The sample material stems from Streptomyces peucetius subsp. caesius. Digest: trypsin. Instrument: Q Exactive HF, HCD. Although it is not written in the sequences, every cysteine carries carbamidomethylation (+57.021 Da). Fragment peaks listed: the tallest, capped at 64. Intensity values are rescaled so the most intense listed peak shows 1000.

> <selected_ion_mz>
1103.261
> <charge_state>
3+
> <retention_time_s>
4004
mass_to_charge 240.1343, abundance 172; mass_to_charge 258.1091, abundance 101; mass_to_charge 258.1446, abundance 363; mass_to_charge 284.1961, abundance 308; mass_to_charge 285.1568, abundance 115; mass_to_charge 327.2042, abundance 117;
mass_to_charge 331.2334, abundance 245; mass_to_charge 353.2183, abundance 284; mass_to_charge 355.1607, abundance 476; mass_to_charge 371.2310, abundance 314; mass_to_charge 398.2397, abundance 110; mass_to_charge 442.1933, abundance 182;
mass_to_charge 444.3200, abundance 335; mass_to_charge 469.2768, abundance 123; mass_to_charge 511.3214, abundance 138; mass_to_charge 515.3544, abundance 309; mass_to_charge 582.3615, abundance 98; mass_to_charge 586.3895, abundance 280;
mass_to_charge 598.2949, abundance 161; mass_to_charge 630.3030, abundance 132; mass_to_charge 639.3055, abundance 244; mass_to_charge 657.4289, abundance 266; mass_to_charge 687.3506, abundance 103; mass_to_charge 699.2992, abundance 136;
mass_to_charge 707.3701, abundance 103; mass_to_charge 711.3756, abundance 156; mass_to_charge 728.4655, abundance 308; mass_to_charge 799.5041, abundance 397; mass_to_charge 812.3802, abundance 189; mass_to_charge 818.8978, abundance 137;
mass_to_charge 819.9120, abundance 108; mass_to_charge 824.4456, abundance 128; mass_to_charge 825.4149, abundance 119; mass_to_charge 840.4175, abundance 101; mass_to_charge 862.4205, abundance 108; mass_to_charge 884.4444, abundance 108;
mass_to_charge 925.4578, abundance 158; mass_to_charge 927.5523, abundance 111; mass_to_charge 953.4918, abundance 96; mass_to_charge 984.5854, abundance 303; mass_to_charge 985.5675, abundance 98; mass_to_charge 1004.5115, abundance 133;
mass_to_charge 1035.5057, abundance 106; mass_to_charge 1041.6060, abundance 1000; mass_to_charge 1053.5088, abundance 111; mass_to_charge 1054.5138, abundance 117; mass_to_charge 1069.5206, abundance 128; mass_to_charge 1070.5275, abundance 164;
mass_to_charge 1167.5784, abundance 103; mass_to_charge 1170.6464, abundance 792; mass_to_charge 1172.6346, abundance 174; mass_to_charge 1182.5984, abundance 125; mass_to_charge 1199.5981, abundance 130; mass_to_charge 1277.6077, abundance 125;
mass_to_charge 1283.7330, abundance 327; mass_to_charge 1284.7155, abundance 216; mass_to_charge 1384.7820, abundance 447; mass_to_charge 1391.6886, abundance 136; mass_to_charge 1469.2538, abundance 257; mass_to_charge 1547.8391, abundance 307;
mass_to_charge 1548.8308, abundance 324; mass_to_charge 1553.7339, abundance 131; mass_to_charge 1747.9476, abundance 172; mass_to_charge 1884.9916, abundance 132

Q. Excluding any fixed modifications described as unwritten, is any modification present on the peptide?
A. No, none to report.

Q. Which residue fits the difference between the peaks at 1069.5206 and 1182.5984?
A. The gap amounts to 113.0778; the matching residue is leucine or isoleucine (L/I) at residue mass 113.0841.

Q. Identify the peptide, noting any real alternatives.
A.
1. LGLSPQESQELIQHSLYTLEGGQAAAAALIAK [confident, 99%]

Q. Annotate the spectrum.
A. 240.1343 -> int GLS-H2O, 258.1091 -> int QE, 258.1446 -> int GLS, 284.1961 -> b3, 285.1568 -> int AAAA, 327.2042 -> int AAAL, 331.2334 -> y3, 353.2183 -> b4-H2O, 355.1607 -> int PQE, 371.2310 -> b4, 442.1933 -> int SPQE, 444.3200 -> y4, 515.3544 -> y5, 586.3895 -> y6, 657.4289 -> y7, 707.3701 -> b7-H2O, 728.4655 -> y8, 799.5041 -> y9, 927.5523 -> y10, 953.4918 -> b17-H2O 2+, 984.5854 -> y11, 1004.5115 -> b18-NH3 2+, 1041.6060 -> y12, 1069.5206 -> b10, 1070.5275 -> b10 iso1, 1170.6464 -> y13, 1182.5984 -> b11, 1283.7330 -> y14, 1384.7820 -> y15, 1469.2538 -> y28 2+, 1547.8391 -> y16, 1548.8308 -> y16 iso1, 1747.9476 -> y18, 1884.9916 -> y19

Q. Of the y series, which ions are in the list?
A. y3, y4, y5, y6, y7, y8, y9, y10, y11, y12, y13, y14, y15, y16, y18, y19 and y28.